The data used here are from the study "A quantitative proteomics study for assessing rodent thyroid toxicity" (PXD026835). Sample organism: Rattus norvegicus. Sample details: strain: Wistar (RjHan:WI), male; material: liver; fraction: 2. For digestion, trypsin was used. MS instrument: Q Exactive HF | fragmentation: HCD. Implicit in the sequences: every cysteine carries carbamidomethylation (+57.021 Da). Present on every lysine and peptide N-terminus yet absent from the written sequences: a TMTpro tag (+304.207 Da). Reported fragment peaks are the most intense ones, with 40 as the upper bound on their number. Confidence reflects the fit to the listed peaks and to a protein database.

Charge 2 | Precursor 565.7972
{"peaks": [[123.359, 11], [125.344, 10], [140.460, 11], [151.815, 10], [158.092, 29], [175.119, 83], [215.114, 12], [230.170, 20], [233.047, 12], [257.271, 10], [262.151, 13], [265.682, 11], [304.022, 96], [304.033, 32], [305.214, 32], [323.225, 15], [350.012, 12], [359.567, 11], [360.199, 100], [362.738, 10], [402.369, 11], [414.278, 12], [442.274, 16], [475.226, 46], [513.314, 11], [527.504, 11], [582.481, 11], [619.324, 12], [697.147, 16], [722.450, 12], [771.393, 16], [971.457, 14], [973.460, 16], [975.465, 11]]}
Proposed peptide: HVDDQGR, fairly high, 85%
Modified residues: only the fixed ones
Molecular formula: C40[13C]7H76N14[15N]2O16
Share of listed intensity explained: 46%
Order taken from the database: V2-D3, Q5-G6
Labelled peaks:
158.09: y1-NH3
175.12: y1
215.11: y2-NH3
305.21: cleaved tag
360.20: y3
414.28: a1
442.27: b1
475.23: y4
771.39: b4